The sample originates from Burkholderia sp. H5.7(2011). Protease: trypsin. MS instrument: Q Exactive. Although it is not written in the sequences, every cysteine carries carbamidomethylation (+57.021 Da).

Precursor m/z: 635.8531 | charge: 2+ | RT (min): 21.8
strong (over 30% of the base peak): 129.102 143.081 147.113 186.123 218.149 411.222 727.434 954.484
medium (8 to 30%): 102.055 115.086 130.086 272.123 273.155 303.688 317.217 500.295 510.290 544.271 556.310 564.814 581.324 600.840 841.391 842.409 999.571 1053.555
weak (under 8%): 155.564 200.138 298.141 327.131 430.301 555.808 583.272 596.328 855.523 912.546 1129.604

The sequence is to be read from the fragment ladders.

Taking the precursor at m/z 635.8531 with its charge of 2+, we get a neutral mass of 1269.692 Da.

y ions in order from the C-terminus, measured from water plus a proton (19.018):
y1 147.113: +128.095 = K
y2 218.149: +71.036 = A
y3 317.217: +99.068 = V
y4 430.301: +113.084 = L/I
y(n) 727.434: +297.133 = unidentified residues
y(n) 855.523: +128.089 = K
y(n) 912.546: +57.023 = G
y(n) 999.571: +87.025 = S
From the final y ion to the whole peptide (MH+): 271.13 = a gap that may be D + R (this step gives no order)

The b series goes from the N-terminus, and its starting value is a proton (1.007):
b2 143.081: +142.074 = a mass that would fit A + A
b3 272.123: +129.042 = E
b(n) 544.271: +272.148 = unidentified residues
b(n) 954.484: +410.213 = unidentified residues
b(n) 1053.555: +99.071 = V
Delta mass, final b ion to full peptide (MH+ minus water): 199.13 = a gap that may be A + K (this step gives no order)

Sequence with mass gaps: <142.074>ESGK<297.133>LVAK. L is written for L/I.

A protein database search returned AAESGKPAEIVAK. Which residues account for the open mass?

142.074: AA, 142.074 by calculation
297.133: PAE, 297.132 by calculation
Peptide mass: 1269.693 Da (calculated).

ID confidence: 99%
Fragment ions: 102.055 immonium E; 115.086 a2; 129.102 y1-H2O; 130.086 y1-NH3; 143.081 b2; 147.113 y1; 186.123 GK internal; 200.138 y2-H2O; 218.149 y2; 272.123 b3; 273.155 SGK internal; 298.141 PAE internal; 317.217 y3; 411.222 PAEI internal; 430.301 y4; 500.295 y10(2+); 510.290 PAEIV internal; 544.271 b6; 555.808 y11-H2O(2+); 556.310 y11-H2O(2+) isotope; 564.814 y11(2+); 581.324 PAEIVA internal; 727.434 y7; 855.523 y8; 912.546 y9; 954.484 b10; 999.571 y10; 1053.555 b11